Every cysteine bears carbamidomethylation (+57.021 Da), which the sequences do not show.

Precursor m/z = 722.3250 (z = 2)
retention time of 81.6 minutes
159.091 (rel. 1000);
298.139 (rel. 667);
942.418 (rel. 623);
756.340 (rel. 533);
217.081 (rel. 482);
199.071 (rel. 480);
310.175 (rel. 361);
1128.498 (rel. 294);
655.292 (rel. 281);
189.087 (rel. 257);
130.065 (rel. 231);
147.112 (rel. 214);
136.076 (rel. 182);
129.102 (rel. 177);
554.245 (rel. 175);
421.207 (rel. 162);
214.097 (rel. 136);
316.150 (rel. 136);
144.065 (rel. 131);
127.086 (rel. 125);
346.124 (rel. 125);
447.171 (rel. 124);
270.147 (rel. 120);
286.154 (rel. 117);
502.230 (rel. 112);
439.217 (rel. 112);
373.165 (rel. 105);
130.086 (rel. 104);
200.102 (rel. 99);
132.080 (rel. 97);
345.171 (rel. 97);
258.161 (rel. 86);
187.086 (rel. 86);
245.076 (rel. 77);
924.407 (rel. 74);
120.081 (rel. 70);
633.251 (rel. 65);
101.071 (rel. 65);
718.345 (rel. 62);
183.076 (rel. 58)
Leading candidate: DTVWWTTDEYK 99%
Mods: none | Molecular formula: C67H90N14O22 | Theoretical neutral mass: 1442.6354 Da | Cleavages seen: 9 of 10 | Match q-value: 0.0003 | Measured neutral mass: 1442.635 Da
Matched peaks: {"159.091": "imm(W)", "298.139": "b3-H2O", "942.418": "y7", "756.340": "y6", "217.081": "b2", "199.071": "b2-H2O", "310.175": "y2", "1128.498": "y8", "655.292": "y5", "189.087": "a2", "147.112": "y1", "136.076": "imm(Y)", "129.102": "y1-H2O", "554.245": "y4", "421.207": "y3-H2O", "316.150": "b3", "346.124": "int. TDE", "447.171": "int. TTDE", "286.154": "int. VW", "502.230": "b4", "439.217": "y3", "373.165": "int. WW", "130.086": "y1-NH3", "345.171": "int. WW-CO", "258.161": "int. VW-CO", "245.076": "int. DE", "924.407": "y7-H2O"}

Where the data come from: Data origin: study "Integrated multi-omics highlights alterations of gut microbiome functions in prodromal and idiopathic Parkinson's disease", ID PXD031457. Sample conditions: organism: human gut metagenome; material: feces. enzyme=trypsin. Instrument = Q Exactive HF.